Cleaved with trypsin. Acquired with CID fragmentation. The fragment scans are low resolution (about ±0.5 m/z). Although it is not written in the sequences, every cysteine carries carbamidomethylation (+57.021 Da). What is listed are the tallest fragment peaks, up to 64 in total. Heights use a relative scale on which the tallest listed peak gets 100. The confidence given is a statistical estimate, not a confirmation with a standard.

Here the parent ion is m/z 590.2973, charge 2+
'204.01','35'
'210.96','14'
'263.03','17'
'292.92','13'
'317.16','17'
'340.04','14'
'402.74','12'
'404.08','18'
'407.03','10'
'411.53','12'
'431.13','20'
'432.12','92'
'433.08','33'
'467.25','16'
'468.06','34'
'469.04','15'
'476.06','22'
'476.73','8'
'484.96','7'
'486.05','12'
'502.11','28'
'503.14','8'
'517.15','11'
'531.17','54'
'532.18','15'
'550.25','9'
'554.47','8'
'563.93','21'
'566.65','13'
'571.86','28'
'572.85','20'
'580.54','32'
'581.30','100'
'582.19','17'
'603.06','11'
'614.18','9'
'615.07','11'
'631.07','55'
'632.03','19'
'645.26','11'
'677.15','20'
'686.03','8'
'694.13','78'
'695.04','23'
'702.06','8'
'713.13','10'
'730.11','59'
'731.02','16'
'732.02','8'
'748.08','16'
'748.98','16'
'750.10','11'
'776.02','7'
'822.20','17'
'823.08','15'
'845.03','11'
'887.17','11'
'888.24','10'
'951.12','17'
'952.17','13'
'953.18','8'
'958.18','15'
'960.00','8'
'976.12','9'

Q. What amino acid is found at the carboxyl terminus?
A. K (lysine).

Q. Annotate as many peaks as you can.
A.
y2	204.01
b2-H2O	210.96
y3	317.16
b3-H2O	340.04
y4	432.12
y4 iso1	433.08
b4-H2O	468.06
y8++	476.73
b4	486.05
y5	531.17
y5 iso1	532.18
prec-H2O++	581.30
b5-H2O	631.07
b5-H2O iso1	632.03
y6	694.13
y6 iso1	695.04
b6	748.08
y7	822.20

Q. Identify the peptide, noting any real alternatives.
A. EVEQYVDIGK
Est. probability: 0.99

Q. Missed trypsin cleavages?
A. No site was missed.

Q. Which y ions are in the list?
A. y2, y3, y4, y5, y6, y7 and y8.

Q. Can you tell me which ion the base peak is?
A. The peak at m/z 581.30 is the ion prec-H2O++, which here means the whole peptide after loss of water.

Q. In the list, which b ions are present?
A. b4 and b6.